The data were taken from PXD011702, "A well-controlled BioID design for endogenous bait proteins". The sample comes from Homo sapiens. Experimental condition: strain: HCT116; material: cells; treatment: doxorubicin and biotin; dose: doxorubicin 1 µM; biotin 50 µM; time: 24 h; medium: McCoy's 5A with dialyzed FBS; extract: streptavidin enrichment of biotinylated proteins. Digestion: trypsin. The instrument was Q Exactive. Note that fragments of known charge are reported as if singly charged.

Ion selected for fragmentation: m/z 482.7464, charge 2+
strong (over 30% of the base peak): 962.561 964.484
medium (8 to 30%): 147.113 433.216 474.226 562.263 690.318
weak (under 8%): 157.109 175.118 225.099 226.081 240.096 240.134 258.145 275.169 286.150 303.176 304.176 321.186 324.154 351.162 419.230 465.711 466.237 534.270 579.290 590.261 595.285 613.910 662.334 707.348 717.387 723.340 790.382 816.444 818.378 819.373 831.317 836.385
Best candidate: RFEEQQK
Est. probability: 0.99
Other possibilities: none
PTMs: none
Chemical formula: C41H65N13O14
Monoisotopic mass: 963.4774 Da
Cleavages seen: 5 of 6
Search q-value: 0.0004
Protein's organism: Homo sapiens
Measured neutral mass: 963.478 Da
Order not fixed by the main ion series: R1-F2
Marked peaks:
y1 147.11
y2-NH3 258.15
y2 275.17
b2 304.18
b3 433.22
parent-NH3^2+ 474.23
b4 562.26
b5 690.32
a6 790.38
b6 818.38
parent 964.48